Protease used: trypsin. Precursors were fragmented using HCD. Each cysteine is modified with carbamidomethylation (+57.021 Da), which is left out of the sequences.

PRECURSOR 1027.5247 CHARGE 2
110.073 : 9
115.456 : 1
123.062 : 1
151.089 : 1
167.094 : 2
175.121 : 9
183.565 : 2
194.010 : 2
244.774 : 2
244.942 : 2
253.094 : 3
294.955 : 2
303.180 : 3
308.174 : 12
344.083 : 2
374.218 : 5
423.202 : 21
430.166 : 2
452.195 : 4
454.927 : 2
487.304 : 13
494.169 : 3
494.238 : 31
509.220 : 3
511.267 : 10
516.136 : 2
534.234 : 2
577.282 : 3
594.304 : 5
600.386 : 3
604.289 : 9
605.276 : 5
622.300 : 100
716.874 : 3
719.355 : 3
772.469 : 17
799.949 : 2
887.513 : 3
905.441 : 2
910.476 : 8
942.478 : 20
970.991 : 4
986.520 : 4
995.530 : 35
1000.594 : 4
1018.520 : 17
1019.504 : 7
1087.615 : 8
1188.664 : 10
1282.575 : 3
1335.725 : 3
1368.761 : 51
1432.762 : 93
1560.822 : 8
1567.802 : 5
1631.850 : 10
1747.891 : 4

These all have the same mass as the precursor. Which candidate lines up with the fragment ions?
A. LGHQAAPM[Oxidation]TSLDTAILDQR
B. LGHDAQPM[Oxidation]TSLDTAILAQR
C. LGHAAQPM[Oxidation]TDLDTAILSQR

B, peptide LGHDAQPM[Oxidation]TSLDTAILAQR. Series b and y, matched ions: 5 for A, 21 for B and 5 for C.

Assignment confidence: 0.99
Peaks accounted for: 110.07 imm(H), 175.12 y1, 253.09 int. HD, 303.18 y2, 308.17 b3, 374.22 y3, 423.20 b4, 452.20 int. HDAQ, 487.30 y4, 494.24 b5, 594.30 a6, 600.39 y5, 604.29 b6-H2O, 605.28 b6-NH3, 622.30 b6, 716.87 y13++, 719.36 b7, 772.47 y7, 887.51 y8, 910.48 y17-CH4SO++, 942.48 y17++, 970.99 y18++, 995.53 prec-CH4SO++, 1000.59 y9, 1018.52 prec-H2O++, 1087.62 y10, 1188.66 y11, 1282.58 b12, 1335.73 y12, 1368.76 y13-CH4SO, 1432.76 y13, 1560.82 y14, 1631.85 y15